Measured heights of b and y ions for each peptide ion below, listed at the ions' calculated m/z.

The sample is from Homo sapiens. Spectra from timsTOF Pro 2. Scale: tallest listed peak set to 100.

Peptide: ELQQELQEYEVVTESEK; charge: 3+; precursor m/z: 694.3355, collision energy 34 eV
492.230 57 y4
499.251 54 b4
593.278 80 y5
628.294 100 b5
692.346 50 y6
791.415 59 y7
920.457 33 y8
1083.521 36 y9

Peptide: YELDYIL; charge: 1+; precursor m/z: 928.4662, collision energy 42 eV
293.113 45 b2
406.197 53 b3
408.249 33 y3
521.224 93 b4
523.276 52 y4
636.360 40 y5
684.288 47 b5
797.372 100 b6

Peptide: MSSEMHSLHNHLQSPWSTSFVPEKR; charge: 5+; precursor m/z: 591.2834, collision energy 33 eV
265.158 13 y4²⁺
303.214 11 y2
432.257 11 y3
482.267 16 y8²⁺
529.309 100 y4
628.378 16 y5
646.269 13 b11²⁺
667.349 10 y11²⁺
702.811 13 b12²⁺
710.865 17 y12²⁺
766.840 15 b13²⁺
775.446 24 y6
810.356 11 b14²⁺
862.478 13 y7
963.526 9 y8
995.438 7 b17²⁺
1050.558 7 y9
1125.574 2 y19²⁺
1291.531 11 b11

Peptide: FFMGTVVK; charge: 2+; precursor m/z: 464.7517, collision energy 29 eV
295.144 100 b2
345.250 88 y3
446.297 61 y4
503.319 77 y5
634.359 76 y6
781.428 48 y7

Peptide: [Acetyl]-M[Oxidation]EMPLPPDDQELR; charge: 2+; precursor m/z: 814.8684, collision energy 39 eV
319.096 46 b2
450.136 29 b3
545.304 39 y4
547.189 17 b4
660.273 28 b5
660.331 30 y5
775.358 12 y6
872.411 14 y7
969.464 100 y8
1082.548 13 y9
1179.600 38 y10
1439.683 11 y12

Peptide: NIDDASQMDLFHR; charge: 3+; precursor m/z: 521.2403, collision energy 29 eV
459.246 41 y3
517.248 46 y8²⁺
572.330 13 y4
610.280 100 y10²⁺
667.793 74 y11²⁺
687.357 47 y5
818.398 34 y6
1033.488 4 y8
1104.526 62 y9

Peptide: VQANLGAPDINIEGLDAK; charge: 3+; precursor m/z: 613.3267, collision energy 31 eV
333.177 29 y3
413.214 67 b4
503.282 65 y5
526.298 53 b5
583.320 100 b6
592.812 75 y11²⁺
632.325 54 y6
654.357 90 b7
745.409 58 y7
859.452 78 y8
866.437 60 b9
979.521 48 b10
1184.616 37 y11

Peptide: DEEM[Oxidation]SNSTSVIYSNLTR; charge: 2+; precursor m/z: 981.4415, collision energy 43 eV
276.167 70 y2
374.119 56 b3
503.294 63 y4
521.155 68 b4
590.326 66 y5
608.187 85 b5
753.389 81 y6
809.262 34 b7
866.473 63 y7
910.309 70 b8
965.541 76 y8
1052.573 61 y9
1153.621 100 y10
1209.494 35 b11